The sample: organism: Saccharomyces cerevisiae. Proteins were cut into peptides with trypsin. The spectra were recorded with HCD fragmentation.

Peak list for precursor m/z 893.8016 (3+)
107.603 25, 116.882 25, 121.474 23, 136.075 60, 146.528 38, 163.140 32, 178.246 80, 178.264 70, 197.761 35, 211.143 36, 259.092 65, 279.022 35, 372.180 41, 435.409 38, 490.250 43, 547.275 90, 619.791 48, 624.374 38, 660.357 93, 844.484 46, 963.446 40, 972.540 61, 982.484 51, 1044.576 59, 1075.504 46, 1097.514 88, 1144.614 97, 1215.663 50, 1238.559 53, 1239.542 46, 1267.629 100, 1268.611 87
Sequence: DKQNSPYELYLLATAQAILGDLDK [90%]
Mods: none | Explained intensity: 39% | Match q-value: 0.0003 | Observed mass: 2678.383 Da | Order not shown by the fragments: D1-L9, T14-A15, A17-I18, D21-K24
Ion assignments:
y(11) 1144.61
y(6) 660.36
y(5) 547.28
y(9) 972.54
Y immonium 136.08
b(10) 1238.56
y(12) 1215.66
b(10)++ 619.79
b(9) 1075.50
y(8) 844.48
y(4) 490.25